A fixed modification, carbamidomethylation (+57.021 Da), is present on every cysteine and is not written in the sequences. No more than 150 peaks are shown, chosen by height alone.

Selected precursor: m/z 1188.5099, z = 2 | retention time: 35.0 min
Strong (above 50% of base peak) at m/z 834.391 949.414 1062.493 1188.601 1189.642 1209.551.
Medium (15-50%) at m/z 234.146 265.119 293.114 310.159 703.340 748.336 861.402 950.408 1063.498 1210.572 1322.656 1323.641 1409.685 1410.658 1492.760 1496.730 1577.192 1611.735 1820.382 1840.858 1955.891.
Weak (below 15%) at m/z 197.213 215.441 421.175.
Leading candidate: YEQDNDDSSLFLDMK(bio)DSK
Probability correct: 90%
PTMs: biotinylation on K15
Elemental formula: C100H150N24O39S2
Theoretical neutral mass: 2374.9933 Da
Share of listed intensity explained: 57%
Backbone bonds with an ion: 12 of 17
Fragment assignments: 234.146 y2; 265.119 a2; 293.114 b2; 421.175 b3; 703.340 y4; 834.391 y5; 949.414 y6; 1062.493 y7; 1063.498 y7 M+1; 1209.551 y8; 1322.656 y9; 1409.685 y10; 1496.730 y11; 1611.735 y12

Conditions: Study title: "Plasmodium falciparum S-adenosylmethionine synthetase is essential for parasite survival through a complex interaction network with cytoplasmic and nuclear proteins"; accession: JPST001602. Conditions of this sample: organism: Plasmodium falciparum; strain: NF54; extract: streptavidin pull-down of biotinylated proteins; method: nanoLC-MS/MS Orbitrap Exploris 480 DDA positive mode. The peptides result from digestion with trypsin. Fragmentation | HCD.